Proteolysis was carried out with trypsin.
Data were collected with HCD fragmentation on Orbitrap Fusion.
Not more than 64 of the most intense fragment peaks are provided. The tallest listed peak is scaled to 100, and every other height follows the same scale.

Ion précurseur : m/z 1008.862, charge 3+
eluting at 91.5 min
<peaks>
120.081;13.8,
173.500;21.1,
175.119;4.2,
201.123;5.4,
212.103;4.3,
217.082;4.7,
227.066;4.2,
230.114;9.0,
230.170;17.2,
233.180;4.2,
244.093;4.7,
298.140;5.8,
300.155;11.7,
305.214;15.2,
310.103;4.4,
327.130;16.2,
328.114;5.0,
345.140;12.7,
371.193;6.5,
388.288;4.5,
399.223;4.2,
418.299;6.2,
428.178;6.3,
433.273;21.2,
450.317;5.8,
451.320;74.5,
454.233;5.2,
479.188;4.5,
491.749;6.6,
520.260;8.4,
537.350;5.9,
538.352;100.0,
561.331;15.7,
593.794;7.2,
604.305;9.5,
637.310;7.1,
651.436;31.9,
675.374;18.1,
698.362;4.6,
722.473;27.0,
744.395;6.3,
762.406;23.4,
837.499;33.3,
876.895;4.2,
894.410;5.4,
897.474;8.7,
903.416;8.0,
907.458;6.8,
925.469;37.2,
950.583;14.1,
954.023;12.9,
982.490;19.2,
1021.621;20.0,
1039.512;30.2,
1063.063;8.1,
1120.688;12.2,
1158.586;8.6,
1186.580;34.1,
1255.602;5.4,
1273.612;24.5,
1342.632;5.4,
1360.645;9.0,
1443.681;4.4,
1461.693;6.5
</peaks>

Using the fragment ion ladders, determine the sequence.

Since the precursor at m/z 1008.862 has charge 3+, its neutral mass is 3023.564 Da.

We read the y series from the C-terminus, starting from water plus a proton (19.018):
y1 451.320: +432.302 = K(+304.21)
y2 538.352: +87.032 = S
y3 651.436: +113.084 = L/I
y4 722.473: +71.037 = A
y5 837.499: +115.026 = D
y6 950.583: +113.084 = L/I
y7 1021.621: +71.038 = A
y8 1120.688: +99.067 = V
What remains between the final y ion and the whole peptide (MH+)? 1903.88 = a gap, not read here

b series from the N-terminal end, starting value H+ (1.007):
b1 433.273: +432.266 = Q with the terminal +304.21
b2 561.331: +128.058 = Q
b3 675.374: +114.043 = N
b4 762.406: +87.032 = S
b5 925.469: +163.063 = Y
b6 982.490: +57.021 = G
b7 1039.512: +57.022 = G
b8 1186.580: +147.068 = F
b9 1273.612: +87.032 = S
b10 1360.645: +87.033 = S
b11 1461.693: +101.048 = T

Given the precursor mass, the b ion at 1461.693 and the y ion at 1120.688 break bonds that are 443.20 apart: a gap, not read here

These singly charged ions give only part of the sequence: (tmtpro)-QQNSYGGFSST<gap 443.20>VALDALSK(tmtpro). L = Leu or Ile.

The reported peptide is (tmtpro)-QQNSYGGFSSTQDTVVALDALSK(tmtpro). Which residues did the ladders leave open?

443.20 Da is QDTV, whose residues add up to 443.202.
Its calculated mass is 3023.570 Da, and the precursor gives 3023.564.

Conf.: almost certain, 99%
What each peak is: [(538.352, "y2"), (451.320, "y1"), (925.469, "b5"), (1186.580, "b8"), (837.499, "y5"), (651.436, "y3"), (1039.512, "b7"), (722.473, "y4"), (1273.612, "b9"), (762.406, "b4"), (433.273, "b1"), (1021.621, "y7"), (982.490, "b6"), (675.374, "b3"), (327.130, "internal TQD-H2O"), (561.331, "b2"), (305.214, "tag ion"), (950.583, "y6"), (120.081, "imm. F"), (345.140, "internal TQD"), (1120.688, "y8"), (300.155, "internal ALD"), (230.114, "internal TQ"), (1360.645, "b10"), (897.474, "a5"), (1158.586, "a8"), (907.458, "b5-H2O"), (1461.693, "b11"), (371.193, "internal ALDA"), (744.395, "b4-H2O"), (201.123, "internal TV"), (1255.602, "b9-H2O"), (1342.632, "b10-H2O"), (244.093, "internal QD"), (217.082, "internal DT"), (1443.681, "b11-H2O"), (212.103, "internal TQ-H2O"), (399.223, "internal VALD")]